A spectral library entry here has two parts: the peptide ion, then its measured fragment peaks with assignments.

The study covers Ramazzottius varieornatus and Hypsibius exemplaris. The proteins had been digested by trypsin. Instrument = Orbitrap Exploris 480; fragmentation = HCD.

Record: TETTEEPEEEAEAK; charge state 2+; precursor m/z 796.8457
902.411  100% = y8
231.098  57% = b2
203.103  45% = a2
228.134  41%
1031.458  32% = y9
1362.588  27% = y12
1261.542  26% = y11
1160.502  25% = y10
1002.935  23%
314.137  21% = b3-H2O
328.150  20%
456.245  20%
971.431  18%
349.223  18%
778.447  17%
185.091  16%
683.376  15%
545.297  14%
341.217  14%
779.436  14%
418.231  13% = y4
970.933  13%
1013.455  13% = y9-H2O
332.146  13% = b3
384.188  13%
218.150  13% = y2
213.087  13% = b2-H2O
242.186  10%
411.222  10%
313.151  10%
547.274  9% = y5
397.175  8%
544.230  8% = b5-H2O
668.359  8%
415.180  8% = b4-H2O
676.320  8% = y6
451.711  8% = y8²⁺
650.357  8%
685.271  7% = int(PEEEAE)
807.417  7%
175.109  7%
485.188  7% = int(EEPE)
579.315  7%
356.193  7%
252.170  6%
360.144  6% = int(TEE)
1003.176  6%
578.309  6%
808.430  6%
954.905  6%
1054.449  6%
259.092  6% = int(EE)
768.460  6%
425.169  6%
461.188  6% = int(ETTE)
1110.503  6%
1022.512  6%
1371.101  6%
555.274  5%
169.096  5%
246.180  5%
212.103  5%
484.239  5%
201.675  4%
Reliability: confident

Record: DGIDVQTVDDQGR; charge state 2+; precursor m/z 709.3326
790.369  100% = y7
918.432  85% = y8
1132.518  77% = y10
401.168  73% = b4
590.257  48% = y5
901.401  45% = y8-NH3
1017.498  40% = y9
286.139  39% = b3
689.320  37% = y6
360.201  35% = y3
900.422  24% = y8-H2O
475.228  24% = y4
500.237  21% = b5
472.241  16% = a5
1018.484  15%
187.108  15% = int(DV-CO)
258.145  14% = a3
232.141  13% = y2
383.157  12% = b4-H2O
229.119  12% = int(ID)
1115.521  11%
450.716  11% = y8-H2O²⁺
173.057  9% = b2
158.093  8% = y1-NH3
169.099  8%
215.104  8% = int(DV)
Reliability: confident

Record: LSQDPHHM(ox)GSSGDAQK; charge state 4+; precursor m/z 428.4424
216.097  100% = int(SQ)
634.283  92% = y12²⁺
331.125  92% = int(SQD)
244.093  85% = int(QD)
605.290  78% = y6
423.188  71% = y12³⁺
346.209  67% = y3
518.258  66% = y5
235.119  62% = int(PH)
585.752  53% = y11²⁺
181.061  51%
372.175  44%
749.345  44% = y8
602.279  43% = y12-CH4SO²⁺
201.124  41% = b2
417.181  41%
173.129  40% = a2
461.238  40% = y4
258.145  36% = y2-NH3
401.853  35%
444.212  33% = b4
515.544  28%
692.313  28%
542.207  27%
747.812  25%
691.793  24% = y13²⁺
332.135  23%
275.127  22% = int(HH)
227.066  21%
150.682  20%
488.190  20%
Reliability: confident

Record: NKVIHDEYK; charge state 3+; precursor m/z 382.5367
129.102  100% = y1-H2O
136.076  46% = imm(Y)
310.176  41% = y2
147.113  35% = y1
346.155  35% = y5²⁺
691.304  34% = y5
554.246  32% = y4
130.086  28% = y1-NH3
238.155  27%
209.092  21%
376.861  21% = prec-NH3³⁺
804.390  21% = y6
452.233  20% = y7²⁺
371.188  20%
347.850  19%
185.165  18%
370.858  17%
402.698  17% = y6²⁺
366.687  17%
516.280  15% = y8²⁺
521.272  14%
226.119  12% = b2-NH3
302.166  11%
418.715  11% = b7²⁺
338.846  11%
184.108  10%
342.216  10% = b3
421.204  10% = y3-H2O
439.217  10% = y3
365.516  10%
253.094  9% = int(HD)
245.077  9% = int(DE)
354.194  9% = b6²⁺
210.160  9%
495.222  8% = int(IHDE)
251.150  8% = int(IH)
244.652  8%
366.178  7% = int(IHD)
352.688  7%
243.145  7% = b2
365.181  7%
198.124  7%
230.655  6%
903.461  6% = y7
594.291  6%
410.205  6% = b7-NH3²⁺
455.297  6% = b4
545.201  6% = int(HDEY)
139.087  5%
337.176  5%
401.691  5%
338.175  5%
732.371  5%
325.188  5% = b3-NH3
345.683  5% = b6-NH3²⁺
274.172  5%
335.181  5%
181.097  5%
603.324  5%
895.428  5%
288.169  4% = b5-NH3²⁺
507.768  4% = y8-NH3²⁺
434.249  4%
658.284  4%
Reliability: confident